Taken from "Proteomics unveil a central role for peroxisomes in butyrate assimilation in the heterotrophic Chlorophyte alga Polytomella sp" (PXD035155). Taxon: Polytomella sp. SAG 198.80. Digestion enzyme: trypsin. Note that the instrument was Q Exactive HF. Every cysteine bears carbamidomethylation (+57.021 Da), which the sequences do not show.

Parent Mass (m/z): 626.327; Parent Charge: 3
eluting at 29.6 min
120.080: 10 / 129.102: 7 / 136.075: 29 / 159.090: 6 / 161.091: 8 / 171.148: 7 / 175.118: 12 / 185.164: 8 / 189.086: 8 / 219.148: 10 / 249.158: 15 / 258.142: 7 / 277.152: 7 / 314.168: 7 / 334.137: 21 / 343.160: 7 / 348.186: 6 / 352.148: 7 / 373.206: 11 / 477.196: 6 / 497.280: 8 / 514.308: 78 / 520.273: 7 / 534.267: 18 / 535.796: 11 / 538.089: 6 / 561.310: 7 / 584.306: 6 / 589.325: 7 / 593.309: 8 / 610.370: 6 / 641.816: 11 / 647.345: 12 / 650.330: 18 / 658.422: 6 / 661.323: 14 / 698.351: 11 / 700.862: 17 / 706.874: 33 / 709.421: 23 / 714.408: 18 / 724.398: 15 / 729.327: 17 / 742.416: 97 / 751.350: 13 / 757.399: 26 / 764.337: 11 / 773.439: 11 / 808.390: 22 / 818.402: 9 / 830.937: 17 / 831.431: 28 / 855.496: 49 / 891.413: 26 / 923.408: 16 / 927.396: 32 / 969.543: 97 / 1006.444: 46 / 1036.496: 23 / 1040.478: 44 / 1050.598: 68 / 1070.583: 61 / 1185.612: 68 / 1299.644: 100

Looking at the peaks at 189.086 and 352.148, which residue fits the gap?
Difference 163.062, in line with tyrosine (Y) (residue mass 163.063).

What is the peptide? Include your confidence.
TSYLLNDTNLDLPNKR
Posterior probability: 99%
Other candidates: none

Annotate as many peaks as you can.
mz,ion
136.08,Y immonium
161.09,a(2)
175.12,y(1)
189.09,b(2)
249.16,internal YL-28
277.15,internal YL
334.14,b(3)-18
343.16,internal LND
352.15,b(3)
497.28,y(4)-17
514.31,y(4)
535.80,y(9)^2
584.31,y(10)-18^2
593.31,y(10)^2
610.37,y(5)-17
641.82,y(11)-17^2
650.33,y(11)^2
698.35,y(12)-17^2
706.87,y(12)^2
724.40,y(6)-18
742.42,y(6)
855.50,y(7)
891.41,b(8)-17
969.54,y(8)
1070.58,y(9)
1185.61,y(10)
1299.64,y(11)